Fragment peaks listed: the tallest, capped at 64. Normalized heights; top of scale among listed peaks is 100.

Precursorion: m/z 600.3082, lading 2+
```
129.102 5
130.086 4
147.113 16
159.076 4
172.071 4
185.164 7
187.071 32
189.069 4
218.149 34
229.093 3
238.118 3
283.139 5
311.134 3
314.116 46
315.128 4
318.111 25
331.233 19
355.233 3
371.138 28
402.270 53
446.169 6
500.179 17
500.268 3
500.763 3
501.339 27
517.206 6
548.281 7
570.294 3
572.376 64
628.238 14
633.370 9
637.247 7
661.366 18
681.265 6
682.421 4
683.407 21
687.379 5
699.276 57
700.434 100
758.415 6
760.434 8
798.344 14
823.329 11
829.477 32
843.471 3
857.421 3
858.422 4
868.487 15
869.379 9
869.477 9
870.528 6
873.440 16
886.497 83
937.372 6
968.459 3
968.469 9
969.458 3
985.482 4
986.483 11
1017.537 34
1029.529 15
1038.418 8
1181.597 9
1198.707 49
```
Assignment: [Gln->pyro-Glu]-QAMGEQAVALAK (prob. 0.99)
Modifications: cyclisation to pyroglutamate on the N-terminus | Elemental formula: C51H86N14O17S | Monoisotopic mass: 1198.6016 Da | Error: +0.2 ppm | Intensity explained: 75% | Cleavages seen: 10 of 11 | Protein's organism: Mus musculus | Precursor neutral mass: 1198.602 Da
Assigned peaks: {"147.113": "y1+", "218.149": "y2+", "331.233": "y3+", "402.270": "y4+", "501.339": "y5+", "572.376": "y6+", "700.434": "y7+", "829.477": "y8+", "886.497": "y9+", "1017.537": "y10+", "314.116": "b3+", "371.138": "b4+", "500.179": "b5+", "628.238": "b6+", "699.276": "b7+", "798.344": "b8+", "869.379": "b9+", "129.102": "y1-H2O+", "130.086": "y1-NH3+", "683.407": "y7-NH3+", "868.487": "y9-H2O+", "869.477": "y9-NH3+", "500.268": "y10-H2O++", "500.763": "y10-NH3++", "681.265": "b7-H2O+", "159.076": "internal GE-CO", "187.071": "internal GE", "189.069": "internal MG", "315.128": "internal GEQ", "318.111": "internal MGE", "355.233": "internal AVAL", "446.169": "internal MGEQ"}

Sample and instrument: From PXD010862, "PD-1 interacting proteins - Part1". The sample under study is from Mus musculus. Sample conditions: material: CD4+ effector T cells; extract: Strep-Tactin affinity purification of PD-1 complexes. The proteins were cleaved with trypsin. Spectrometer: Orbitrap Fusion Lumos. Fragment m/z values are singly charged equivalents where a charge could be assigned, and as recorded otherwise.